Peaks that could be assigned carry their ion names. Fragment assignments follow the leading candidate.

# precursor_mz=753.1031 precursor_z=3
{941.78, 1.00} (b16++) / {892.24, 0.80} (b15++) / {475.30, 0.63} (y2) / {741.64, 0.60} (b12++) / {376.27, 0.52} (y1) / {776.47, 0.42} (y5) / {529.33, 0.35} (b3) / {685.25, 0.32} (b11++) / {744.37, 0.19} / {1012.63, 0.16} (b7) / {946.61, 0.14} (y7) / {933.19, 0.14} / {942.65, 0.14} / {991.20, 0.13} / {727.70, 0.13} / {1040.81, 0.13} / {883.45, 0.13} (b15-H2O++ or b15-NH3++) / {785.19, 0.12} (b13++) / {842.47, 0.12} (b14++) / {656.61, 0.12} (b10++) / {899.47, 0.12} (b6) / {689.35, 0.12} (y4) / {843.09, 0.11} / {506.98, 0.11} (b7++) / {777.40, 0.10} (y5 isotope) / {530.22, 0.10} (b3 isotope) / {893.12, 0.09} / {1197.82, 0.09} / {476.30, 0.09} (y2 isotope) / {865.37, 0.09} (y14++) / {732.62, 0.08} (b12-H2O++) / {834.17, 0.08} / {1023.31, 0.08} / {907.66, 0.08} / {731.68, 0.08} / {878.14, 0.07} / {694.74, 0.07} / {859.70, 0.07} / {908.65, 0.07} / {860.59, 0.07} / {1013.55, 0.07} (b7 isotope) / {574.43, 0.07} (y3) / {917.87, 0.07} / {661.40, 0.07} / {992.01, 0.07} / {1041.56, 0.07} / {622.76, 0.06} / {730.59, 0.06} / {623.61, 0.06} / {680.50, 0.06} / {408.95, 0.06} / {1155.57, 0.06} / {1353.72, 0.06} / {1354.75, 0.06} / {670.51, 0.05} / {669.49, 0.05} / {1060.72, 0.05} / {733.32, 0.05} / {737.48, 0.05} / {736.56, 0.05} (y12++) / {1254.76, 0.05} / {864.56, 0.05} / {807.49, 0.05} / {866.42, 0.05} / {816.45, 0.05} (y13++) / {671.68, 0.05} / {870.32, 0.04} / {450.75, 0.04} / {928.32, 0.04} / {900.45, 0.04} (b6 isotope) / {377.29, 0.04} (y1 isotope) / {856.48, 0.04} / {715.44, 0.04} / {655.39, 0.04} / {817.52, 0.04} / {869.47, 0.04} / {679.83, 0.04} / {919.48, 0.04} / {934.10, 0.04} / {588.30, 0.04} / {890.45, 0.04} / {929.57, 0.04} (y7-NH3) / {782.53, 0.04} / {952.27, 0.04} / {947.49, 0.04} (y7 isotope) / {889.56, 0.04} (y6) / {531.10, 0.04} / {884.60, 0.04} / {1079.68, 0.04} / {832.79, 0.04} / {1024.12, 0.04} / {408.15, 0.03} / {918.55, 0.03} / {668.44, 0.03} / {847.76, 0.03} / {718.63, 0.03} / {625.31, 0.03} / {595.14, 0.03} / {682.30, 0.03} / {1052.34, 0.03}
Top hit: (tmt)-LSVPC(cam)ILGQNGISDVVK(tmt), very high, 99%
Mods: a TMT 6/10/11-plex tag on the N-terminus, carbamidomethylation on C5 and a TMT 6/10/11-plex tag on K17 | Elemental formula: C94[13C]8H175N23[15N]2O29S | Precursor error: -1.9 ppm | Neutral mass: 2256.287 Da | Termini: one end was not made by the enzyme | Order not fixed by the main ion series: L1-V3, G8-N10

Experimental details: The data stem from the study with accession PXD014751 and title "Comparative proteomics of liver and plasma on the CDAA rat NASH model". Derived from Rattus norvegicus. The sample: strain: Han Wistar (RjHan:WI); time: 12 weeks on diet; diet: CDAA and CSAA animals mixed in one TMT plex. Peptides were produced with trypsin as the protease. Instrument = Orbitrap Fusion Lumos; fragmentation = CID. Fragment masses are of low resolution, good to about 0.5 m/z.